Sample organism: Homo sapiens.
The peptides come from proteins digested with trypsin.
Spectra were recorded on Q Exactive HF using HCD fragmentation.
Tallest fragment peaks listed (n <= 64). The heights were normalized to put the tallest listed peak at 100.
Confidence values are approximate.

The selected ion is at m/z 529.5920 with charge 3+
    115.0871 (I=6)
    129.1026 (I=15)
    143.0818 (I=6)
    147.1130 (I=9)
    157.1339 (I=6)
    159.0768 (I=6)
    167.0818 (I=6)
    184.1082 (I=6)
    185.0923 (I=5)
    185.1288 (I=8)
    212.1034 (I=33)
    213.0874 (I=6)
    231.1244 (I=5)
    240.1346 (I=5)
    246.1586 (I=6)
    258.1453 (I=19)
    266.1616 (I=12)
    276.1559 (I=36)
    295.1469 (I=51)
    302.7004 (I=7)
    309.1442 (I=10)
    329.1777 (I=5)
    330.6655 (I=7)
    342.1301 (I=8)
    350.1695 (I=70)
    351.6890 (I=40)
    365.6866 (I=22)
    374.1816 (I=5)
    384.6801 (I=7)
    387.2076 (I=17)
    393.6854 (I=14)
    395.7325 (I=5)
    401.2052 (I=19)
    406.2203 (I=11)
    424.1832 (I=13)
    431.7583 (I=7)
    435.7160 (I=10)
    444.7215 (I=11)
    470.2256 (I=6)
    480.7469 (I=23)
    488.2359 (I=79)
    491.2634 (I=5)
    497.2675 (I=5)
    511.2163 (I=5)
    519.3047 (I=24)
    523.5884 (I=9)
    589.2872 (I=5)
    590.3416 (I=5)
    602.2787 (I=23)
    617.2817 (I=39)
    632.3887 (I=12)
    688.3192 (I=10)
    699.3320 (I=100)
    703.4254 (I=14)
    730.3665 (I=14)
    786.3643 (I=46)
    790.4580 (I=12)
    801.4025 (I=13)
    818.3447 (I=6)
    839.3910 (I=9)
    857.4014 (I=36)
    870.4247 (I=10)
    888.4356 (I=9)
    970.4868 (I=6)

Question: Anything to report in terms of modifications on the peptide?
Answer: Yes. To be listed: phosphorylation on S3.

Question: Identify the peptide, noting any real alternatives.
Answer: KHS[Phospho]AILASPNPDEK
Certainty: 0.99

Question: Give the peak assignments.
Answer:
m/z 699.3320: y6+
m/z 488.2359: y4+
m/z 350.1695: y6++
m/z 786.3643: y7+
m/z 617.2817: b5+
m/z 857.4014: y8+
m/z 276.1559: y2+
m/z 212.1034: int. PN
m/z 519.3047: b5-H3PO4+
m/z 602.2787: y5+
m/z 365.6866: b6++
m/z 401.2052: b7++
m/z 258.1453: y2-H2O+
m/z 129.1026: y1-H2O+
m/z 393.6854: y7++
m/z 730.3665: b6+
m/z 703.4254: b7-H3PO4+
m/z 424.1832: int. PNPD
m/z 801.4025: b7+
m/z 632.3887: b6-H3PO4+
m/z 790.4580: b8-H3PO4+
m/z 266.1616: b2+
m/z 406.2203: b4-H3PO4+
m/z 444.7215: b8++
m/z 309.1442: b5++
m/z 435.7160: b8-H2O++
m/z 870.4247: b8-H2O+
m/z 888.4356: b8+
m/z 839.3910: y8-H2O+
m/z 147.1130: y1+
m/z 523.5884: p-H2O+++
m/z 342.1301: int. PDE
m/z 185.1288: int. AI
m/z 384.6801: y7-H2O++
m/z 970.4868: y9+
m/z 159.0768: int. AS
m/z 167.0818: int. SP-H2O
m/z 213.0874: int. PD
m/z 157.1339: int. AI-CO
m/z 184.1082: int. PN-CO
m/z 470.2256: y4-H2O+
m/z 185.0923: int. SP
m/z 395.7325: b8-H3PO4++
m/z 589.2872: a5+